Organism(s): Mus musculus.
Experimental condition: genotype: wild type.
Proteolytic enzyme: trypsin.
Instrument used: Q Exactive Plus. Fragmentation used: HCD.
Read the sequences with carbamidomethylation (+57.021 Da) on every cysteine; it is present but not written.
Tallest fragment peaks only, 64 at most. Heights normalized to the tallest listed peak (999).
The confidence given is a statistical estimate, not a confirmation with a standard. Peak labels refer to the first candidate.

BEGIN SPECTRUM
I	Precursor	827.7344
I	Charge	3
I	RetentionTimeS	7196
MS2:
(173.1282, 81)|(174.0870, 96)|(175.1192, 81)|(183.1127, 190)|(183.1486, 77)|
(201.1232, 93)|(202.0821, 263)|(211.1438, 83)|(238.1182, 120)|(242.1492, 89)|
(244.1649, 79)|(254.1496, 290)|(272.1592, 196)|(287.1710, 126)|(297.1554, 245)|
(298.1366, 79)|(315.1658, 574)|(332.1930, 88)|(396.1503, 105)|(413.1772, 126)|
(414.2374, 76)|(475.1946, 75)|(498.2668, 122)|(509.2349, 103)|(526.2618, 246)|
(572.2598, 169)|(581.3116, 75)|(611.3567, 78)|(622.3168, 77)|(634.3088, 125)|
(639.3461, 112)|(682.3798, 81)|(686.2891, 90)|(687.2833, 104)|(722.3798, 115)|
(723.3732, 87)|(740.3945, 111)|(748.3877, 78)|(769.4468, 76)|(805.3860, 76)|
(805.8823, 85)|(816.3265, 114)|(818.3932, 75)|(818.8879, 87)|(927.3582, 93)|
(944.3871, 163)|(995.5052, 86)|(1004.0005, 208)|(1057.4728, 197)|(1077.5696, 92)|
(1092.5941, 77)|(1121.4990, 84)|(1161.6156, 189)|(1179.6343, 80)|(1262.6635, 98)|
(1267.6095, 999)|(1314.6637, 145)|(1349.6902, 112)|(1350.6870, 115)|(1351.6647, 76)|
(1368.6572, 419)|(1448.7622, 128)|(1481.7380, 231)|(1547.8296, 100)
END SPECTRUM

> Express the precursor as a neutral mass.
The expression (m/z − 1.00728) × 3 evaluates to 2480.181 Da.

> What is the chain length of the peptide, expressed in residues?
22 residues.

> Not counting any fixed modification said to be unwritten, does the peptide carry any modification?
Yes. Mods: deamidation on Q17.

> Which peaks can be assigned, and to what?
- int(SL-CO), 173.1282
- a(2), 174.0870
- int(SL-H2O), 183.1127
- int(PL-CO), 183.1486
- int(SL), 201.1232
- b(2), 202.0821
- int(PL), 211.1438
- int(LQ), 242.1492
- a(3), 287.1710
- b(3)-H2O, 297.1554
- b(3)-NH3, 298.1366
- b(3), 315.1658
- int(PSGGN), 413.1772
- b(4), 475.1946
- int(PSGGNI), 526.2618
- y(10)++, 634.3088
- y(5), 687.2833
- y(6), 816.3265
- y(7)-NH3, 927.3582
- y(7), 944.3871
- y(18)++, 1004.0005
- y(8), 1057.4728
- y(10), 1267.6095
- y(11), 1368.6572
- y(12), 1481.7380

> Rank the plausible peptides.
1. NSLCPSGGNILTPLLQQ(deam)DCHQK [0.95]

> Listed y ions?
y5, y6, y7, y8, y10, y11, y12 and y18.

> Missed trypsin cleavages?
None.

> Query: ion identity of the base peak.
You are looking at y(10) at m/z 1267.6095, which corresponds to the last 10 residues (PLLQQDCHQK), charge 1+.

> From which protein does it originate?
CD81 antigen (Cd81, P35762), residues 172 to 193.